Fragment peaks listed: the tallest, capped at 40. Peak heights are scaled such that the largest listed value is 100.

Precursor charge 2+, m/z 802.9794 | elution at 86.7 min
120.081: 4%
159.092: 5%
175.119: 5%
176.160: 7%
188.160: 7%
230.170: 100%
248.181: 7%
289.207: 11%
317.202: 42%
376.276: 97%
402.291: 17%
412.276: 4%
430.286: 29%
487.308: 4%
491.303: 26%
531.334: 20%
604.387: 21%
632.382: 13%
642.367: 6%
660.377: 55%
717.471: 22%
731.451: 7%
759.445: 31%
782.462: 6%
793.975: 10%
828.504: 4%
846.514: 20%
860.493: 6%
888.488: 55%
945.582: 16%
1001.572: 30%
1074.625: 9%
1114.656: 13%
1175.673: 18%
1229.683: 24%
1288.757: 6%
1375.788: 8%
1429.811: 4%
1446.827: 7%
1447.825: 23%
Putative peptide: [TMT6plex]-SITEVELLDK[TMT6plex] (99%)
Elemental formula: C66[13C]8H127N13[15N]2O23 | Mass error: +0.3 ppm | Explained intensity: 89% | Neutral mass: 1603.944 Da | Order taken from the database: none
Labelled peaks: 230.170 (intact tag), 289.207 (a1), 317.202 (b1), 376.276 (y1), 402.291 (a2), 412.276 (b2-H2O), 430.286 (b2), 491.303 (y2), 531.334 (b3), 604.387 (y3), 632.382 (a4), 642.367 (b4-H2O), 660.377 (b4), 717.471 (y4), 731.451 (a5), 759.445 (b5), 793.975 (p-H2O(2+)), 828.504 (y5-H2O), 846.514 (y5), 860.493 (a6), 888.488 (b6), 945.582 (y6), 1001.572 (b7), 1074.625 (y7), 1114.656 (b8), 1175.673 (y8), 1229.683 (b9), 1288.757 (y9)

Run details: Taxonomy: Drosophila melanogaster. Sample conditions: run type: fraction series; strain: w1118; material: thorax (skeletal muscle), male; mixed conditions: age 1 week and 8 weeks; fraction: 15. Proteolysis was carried out with trypsin. Instrument used: Orbitrap Fusion. Fragmentation used: HCD.